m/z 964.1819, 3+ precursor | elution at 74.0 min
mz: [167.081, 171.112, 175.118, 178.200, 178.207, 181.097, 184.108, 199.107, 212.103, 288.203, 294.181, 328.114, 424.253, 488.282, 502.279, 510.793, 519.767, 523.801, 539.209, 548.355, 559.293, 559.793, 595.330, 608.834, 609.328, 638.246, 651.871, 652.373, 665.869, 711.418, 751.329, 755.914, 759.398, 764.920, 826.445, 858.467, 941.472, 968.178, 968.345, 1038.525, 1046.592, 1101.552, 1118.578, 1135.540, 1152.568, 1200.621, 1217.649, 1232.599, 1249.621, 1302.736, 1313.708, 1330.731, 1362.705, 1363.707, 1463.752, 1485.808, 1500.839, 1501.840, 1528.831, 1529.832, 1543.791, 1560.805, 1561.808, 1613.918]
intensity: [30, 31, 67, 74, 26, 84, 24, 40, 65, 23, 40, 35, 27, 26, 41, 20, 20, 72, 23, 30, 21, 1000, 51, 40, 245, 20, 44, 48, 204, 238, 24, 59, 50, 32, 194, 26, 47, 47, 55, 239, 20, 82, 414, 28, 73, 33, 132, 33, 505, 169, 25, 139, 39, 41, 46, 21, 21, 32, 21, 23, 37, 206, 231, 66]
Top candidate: [+229.1629]-FRENVQDVLPTLPNPDDYFLLR (very strong)
PTMs: a TMT 6/10/11-plex tag on the N-terminus
Calculated monoisotopic mass: 2889.5228 Da
Precursor mass error: +0.4 ppm
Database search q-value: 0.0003
Source protein: SEC14-like protein 2 (Sec14l2, Q99J08)
Residues: 19-40
Interpreted peaks: 171.112 (int(PT-CO)); 175.118 (y1); 181.097 (int(PT-H2O)); 184.108 (int(PN-CO)); 199.107 (int(PT)); 212.103 (int(PN)); 288.203 (y2); 328.114 (int(PDD)); 502.279 (b6²⁺); 519.767 (y8²⁺); 539.209 (int(PNPDD)); 548.355 (y4); 559.793 (b7²⁺); 609.328 (b8²⁺); 638.246 (int(PDDYF)); 665.869 (b9²⁺); 711.418 (y5); 751.329 (int(PDDYFL)); 755.914 (b11-H2O²⁺); 759.398 (b4-NH3); 764.920 (b11²⁺); 826.445 (y6); 858.467 (b5-NH3); 941.472 (y7); 1038.525 (y8); 1101.552 (b7-NH3); 1118.578 (b7); 1135.540 (y9-NH3); 1152.568 (y9); 1200.621 (b8-NH3); 1217.649 (b8); 1232.599 (y10-NH3); 1249.621 (y10); 1302.736 (a9); 1313.708 (b9-NH3); 1330.731 (b9); 1362.705 (y11); 1363.707 (y11 13C); 1463.752 (y12); 1500.839 (a11); 1501.840 (a11 13C); 1528.831 (b11); 1529.832 (b11 13C); 1543.791 (y13-NH3); 1560.805 (y13); 1561.808 (y13 13C)

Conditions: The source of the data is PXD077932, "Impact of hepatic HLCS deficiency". Sampled organism(s): Mus musculus. Sample conditions: run type: fraction series; material: liver; genotype: Hlcs floxed; time: 24 h fasted; tmt mix: eGFP-injected control and iCre-injected Hlcs liver knockout; fraction: 8. The proteins underwent trypsin digestion. Acquired on Orbitrap Fusion Lumos with HCD.